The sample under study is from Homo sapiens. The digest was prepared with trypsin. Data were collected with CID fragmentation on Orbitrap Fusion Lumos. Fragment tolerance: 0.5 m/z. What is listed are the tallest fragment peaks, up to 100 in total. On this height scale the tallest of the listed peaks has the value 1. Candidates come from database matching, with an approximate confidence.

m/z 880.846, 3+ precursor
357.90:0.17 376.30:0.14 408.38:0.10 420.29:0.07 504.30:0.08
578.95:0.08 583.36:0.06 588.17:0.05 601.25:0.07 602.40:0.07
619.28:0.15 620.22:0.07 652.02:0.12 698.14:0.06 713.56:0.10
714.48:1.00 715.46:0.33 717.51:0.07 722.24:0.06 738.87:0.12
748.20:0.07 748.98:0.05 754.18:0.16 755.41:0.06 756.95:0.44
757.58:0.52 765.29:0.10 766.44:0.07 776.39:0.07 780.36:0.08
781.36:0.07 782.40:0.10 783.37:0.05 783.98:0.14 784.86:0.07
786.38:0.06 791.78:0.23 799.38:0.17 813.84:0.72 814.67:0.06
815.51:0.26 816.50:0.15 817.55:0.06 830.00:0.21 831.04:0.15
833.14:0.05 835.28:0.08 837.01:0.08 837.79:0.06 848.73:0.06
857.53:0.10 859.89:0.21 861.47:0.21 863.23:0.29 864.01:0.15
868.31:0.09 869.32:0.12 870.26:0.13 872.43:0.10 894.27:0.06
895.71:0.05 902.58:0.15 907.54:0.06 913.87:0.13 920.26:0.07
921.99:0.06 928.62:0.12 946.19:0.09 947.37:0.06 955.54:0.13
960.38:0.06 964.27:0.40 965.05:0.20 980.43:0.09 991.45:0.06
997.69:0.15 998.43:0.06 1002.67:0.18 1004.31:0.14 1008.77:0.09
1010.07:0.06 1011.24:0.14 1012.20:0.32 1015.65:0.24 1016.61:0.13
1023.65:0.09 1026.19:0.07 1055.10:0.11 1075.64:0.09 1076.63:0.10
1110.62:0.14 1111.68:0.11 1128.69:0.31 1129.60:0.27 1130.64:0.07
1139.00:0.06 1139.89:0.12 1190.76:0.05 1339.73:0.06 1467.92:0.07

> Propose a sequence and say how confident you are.
YSLPASPSVILPIQVM[Oxidation]LTPLQK[TMT6plex] (confidence 99%)

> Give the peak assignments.
376.30 [y1], 504.30 [y2], 714.48 [y4], 357.90 [y4++], 815.51 [y5], 408.38 [y5++], 928.62 [y6], 1075.64 [y7], 652.02 [y9++], 756.95 [y11++], 813.84 [y12++], 870.26 [y13++], 1055.10 [y17++], 619.28 [b6], 902.58 [b9], 1015.65 [b10], 1128.69 [b11], 913.87 [b17++], 964.27 [b18++], 601.25 [b6-H2O], 620.22 [b6 13C], 715.46 [y4 13C], 816.50 [y5 13C], 1016.61 [b10 13C], 1129.60 [b11 13C]